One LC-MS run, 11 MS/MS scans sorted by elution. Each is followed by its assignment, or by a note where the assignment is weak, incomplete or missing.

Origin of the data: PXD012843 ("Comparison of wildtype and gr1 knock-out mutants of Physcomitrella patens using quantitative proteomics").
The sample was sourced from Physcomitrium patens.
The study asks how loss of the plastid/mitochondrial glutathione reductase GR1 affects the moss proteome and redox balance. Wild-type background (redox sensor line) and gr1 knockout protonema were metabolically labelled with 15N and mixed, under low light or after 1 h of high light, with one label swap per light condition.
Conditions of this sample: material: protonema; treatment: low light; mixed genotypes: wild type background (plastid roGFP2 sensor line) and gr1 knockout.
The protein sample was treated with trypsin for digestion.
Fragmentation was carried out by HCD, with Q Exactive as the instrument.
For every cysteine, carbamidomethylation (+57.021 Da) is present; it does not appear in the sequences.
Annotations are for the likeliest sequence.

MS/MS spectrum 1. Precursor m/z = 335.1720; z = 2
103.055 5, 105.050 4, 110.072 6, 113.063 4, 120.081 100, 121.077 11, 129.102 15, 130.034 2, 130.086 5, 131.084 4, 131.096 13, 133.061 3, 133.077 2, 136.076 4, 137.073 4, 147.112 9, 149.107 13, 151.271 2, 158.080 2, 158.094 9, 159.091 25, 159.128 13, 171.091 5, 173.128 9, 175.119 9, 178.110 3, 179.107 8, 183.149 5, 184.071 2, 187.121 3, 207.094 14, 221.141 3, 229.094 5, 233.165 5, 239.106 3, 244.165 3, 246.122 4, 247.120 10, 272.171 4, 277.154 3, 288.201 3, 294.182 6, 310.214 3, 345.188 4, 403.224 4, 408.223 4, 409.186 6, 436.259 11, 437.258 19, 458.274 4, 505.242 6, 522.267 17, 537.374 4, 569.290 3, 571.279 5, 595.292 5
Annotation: -
Assignment: none found
Measured neutral mass: 668.329 Da

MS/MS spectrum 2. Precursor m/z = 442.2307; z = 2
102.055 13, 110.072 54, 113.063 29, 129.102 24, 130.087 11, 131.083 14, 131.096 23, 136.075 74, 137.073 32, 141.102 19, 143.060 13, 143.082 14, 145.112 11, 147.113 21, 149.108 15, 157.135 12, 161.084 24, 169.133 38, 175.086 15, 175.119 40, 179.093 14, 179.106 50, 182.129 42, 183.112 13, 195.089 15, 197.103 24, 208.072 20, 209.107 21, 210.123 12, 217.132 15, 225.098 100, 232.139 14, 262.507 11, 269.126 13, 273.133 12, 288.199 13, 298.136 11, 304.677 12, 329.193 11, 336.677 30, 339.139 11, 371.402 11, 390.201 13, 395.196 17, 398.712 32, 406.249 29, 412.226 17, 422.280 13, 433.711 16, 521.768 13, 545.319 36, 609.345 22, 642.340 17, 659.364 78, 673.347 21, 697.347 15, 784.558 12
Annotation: 175.119 [y1 +R] | 288.199 [y2 +L] | 545.319 [y4 +WA] | 659.364 [y5 +N] | 398.712 [y6++ +H] | 225.098 [b2 +SH] | 339.139 [b3 +N] | 642.340 [y5-NH3] | 390.201 [y6-NH3++] | 197.103 [a2] | 433.711 [p-NH3++] | 110.072 [immonium H]
Assignment: SHNWALR
How sure: fair, 70%
Measured neutral mass: 882.447 Da

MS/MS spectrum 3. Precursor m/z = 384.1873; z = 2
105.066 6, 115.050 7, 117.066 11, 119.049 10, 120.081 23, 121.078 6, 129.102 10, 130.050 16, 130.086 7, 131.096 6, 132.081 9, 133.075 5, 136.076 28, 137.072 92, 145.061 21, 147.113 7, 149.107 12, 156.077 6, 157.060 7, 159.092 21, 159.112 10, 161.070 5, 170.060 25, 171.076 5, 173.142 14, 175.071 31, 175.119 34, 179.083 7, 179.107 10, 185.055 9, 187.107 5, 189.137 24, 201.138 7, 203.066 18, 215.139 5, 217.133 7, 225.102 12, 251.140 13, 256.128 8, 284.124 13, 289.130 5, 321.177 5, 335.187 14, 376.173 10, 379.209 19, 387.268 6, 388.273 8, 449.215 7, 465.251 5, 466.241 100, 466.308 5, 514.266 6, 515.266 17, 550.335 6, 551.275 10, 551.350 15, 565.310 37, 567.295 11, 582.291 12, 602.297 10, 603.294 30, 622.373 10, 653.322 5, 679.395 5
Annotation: 175.119 [y1 +R] | 379.209 [y3 +GF] | 466.241 [y4 +S] | 565.310 [y5 +V] | 203.066 [b2 +DS] | 449.215 [y4-NH3] | 185.055 [b2-H2O] | 284.124 [b3-H2O] | 175.071 [a2] | 120.081 [immonium F]
Assignment: DSVSGFR
How sure: fair, 70%
Measured neutral mass: 766.360 Da

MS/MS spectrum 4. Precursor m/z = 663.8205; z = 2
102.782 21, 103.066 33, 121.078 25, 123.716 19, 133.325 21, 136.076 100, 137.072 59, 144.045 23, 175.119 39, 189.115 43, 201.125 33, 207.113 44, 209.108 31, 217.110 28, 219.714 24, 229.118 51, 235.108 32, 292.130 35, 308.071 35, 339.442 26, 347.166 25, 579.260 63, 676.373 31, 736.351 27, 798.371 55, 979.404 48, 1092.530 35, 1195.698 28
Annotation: 175.119 [y1 +R] | 676.373 [y6] | 1092.530 [y10] | 235.108 [b2 +YA] | 292.130 [b3 +G] | 207.113 [a2] | 136.076 [immonium Y]
Assignment: YAGTEEGPFLSR
How sure: tentative, 60%
Measured neutral mass: 1325.626 Da

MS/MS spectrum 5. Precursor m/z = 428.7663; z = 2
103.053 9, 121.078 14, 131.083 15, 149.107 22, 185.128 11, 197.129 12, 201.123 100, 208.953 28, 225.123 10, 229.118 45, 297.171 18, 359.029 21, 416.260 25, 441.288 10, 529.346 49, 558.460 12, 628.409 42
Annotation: 416.260 [y3 +QIR] | 529.346 [y4 +L] | 628.409 [y5 +V] | 229.118 [b2 +DL] | 201.123 [a2]
Assignment: DLVLQIR
How sure: fair, 65%
Measured neutral mass: 855.518 Da

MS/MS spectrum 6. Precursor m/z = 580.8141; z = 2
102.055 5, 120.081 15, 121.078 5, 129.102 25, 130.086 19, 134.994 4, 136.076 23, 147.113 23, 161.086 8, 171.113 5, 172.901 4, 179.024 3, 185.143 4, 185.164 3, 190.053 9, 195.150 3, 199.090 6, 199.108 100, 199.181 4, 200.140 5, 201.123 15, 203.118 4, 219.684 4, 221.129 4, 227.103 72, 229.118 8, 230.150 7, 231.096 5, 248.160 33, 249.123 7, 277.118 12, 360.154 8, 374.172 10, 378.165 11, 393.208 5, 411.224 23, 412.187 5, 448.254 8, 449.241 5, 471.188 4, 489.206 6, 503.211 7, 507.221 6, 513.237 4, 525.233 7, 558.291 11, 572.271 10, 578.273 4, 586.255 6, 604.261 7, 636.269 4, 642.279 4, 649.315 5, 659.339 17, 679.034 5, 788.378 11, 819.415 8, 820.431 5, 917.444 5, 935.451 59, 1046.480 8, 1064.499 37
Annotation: 147.113 [y1 +K] | 449.241 [y5] | 578.273 [y6 +E] | 649.315 [y7 +A] | 819.415 [y9 +GL] | 229.118 [b2 +DL] | 129.102 [y1-H2O] | 130.086 [y1-NH3] | 201.123 [a2] | 102.055 [immonium E]
Assignment: DLIGLAETGSGK
How sure: fair, 80%
Measured neutral mass: 1159.614 Da

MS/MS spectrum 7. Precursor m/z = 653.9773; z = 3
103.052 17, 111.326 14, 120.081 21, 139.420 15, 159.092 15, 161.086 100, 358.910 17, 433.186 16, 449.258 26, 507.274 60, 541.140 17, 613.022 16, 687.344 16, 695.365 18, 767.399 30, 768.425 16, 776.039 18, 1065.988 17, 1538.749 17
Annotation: -
Assignment: no reliable match
Measured neutral mass: 1958.910 Da

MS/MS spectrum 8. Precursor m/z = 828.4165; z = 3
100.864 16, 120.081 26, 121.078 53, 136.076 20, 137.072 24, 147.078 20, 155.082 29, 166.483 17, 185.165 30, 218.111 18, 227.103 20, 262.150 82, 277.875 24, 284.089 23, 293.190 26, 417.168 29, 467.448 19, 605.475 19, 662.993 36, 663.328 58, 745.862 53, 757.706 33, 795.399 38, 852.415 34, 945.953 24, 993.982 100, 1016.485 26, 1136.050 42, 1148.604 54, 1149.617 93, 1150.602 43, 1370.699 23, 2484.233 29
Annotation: -
Assignment: no confident match
Measured neutral mass: 2482.228 Da

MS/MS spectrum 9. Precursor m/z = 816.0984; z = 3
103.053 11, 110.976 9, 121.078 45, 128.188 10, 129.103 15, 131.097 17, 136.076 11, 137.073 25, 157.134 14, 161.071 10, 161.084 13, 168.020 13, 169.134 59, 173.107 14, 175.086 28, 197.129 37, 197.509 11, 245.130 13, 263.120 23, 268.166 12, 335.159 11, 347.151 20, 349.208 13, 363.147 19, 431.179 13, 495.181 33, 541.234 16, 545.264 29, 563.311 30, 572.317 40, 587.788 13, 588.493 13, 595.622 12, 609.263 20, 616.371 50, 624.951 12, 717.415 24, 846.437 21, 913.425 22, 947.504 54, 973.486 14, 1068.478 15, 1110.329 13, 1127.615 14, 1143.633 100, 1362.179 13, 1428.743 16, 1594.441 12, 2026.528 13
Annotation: 349.208 [y3 +TTK] | 616.371 [y6 +PVA] | 717.415 [y7 +T] | 947.504 [y9 +TE] | 1143.633 [y11 +PV] | 572.317 [y11++] | 129.103 [y1-H2O] | 563.311 [y11-H2O++] | 268.166 [b3-H2O] | 157.134 [a2]
Assignment: ALTAAGEAFSVGDLPVTETPVATTK
How sure: good, 90%
Modified residues: none; Chemical formula: C108H176N26O38; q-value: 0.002; Species: Physcomitrium patens; Measured neutral mass: 2445.273 Da

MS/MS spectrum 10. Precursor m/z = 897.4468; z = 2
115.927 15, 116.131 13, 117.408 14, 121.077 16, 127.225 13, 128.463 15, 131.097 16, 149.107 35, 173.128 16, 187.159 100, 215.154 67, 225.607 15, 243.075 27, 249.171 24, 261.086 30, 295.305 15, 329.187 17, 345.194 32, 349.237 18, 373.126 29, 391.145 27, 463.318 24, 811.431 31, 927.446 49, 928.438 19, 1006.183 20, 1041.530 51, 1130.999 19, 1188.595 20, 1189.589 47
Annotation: -
Assignment: unknown
Measured neutral mass: 1792.879 Da

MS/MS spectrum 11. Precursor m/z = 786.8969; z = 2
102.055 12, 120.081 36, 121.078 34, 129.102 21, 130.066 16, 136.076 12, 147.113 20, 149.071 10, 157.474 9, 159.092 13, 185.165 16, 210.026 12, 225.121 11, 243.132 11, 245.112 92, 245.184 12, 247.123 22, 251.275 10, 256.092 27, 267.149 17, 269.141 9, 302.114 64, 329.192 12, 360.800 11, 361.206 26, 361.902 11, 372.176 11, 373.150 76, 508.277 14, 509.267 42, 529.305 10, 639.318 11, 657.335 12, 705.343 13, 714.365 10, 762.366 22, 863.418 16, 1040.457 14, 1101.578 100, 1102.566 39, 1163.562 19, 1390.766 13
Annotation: 329.192 [y3 +PGR] | 529.305 [y5 +TV] | 1101.578 [y11] | 302.114 [b2 +DW] | 373.150 [b3 +A] | 120.081 [immonium F] | 159.092 [immonium W]
Assignment: DWAVPGDVFGTVPGR
How sure: tentative, 45%
Measured neutral mass: 1571.779 Da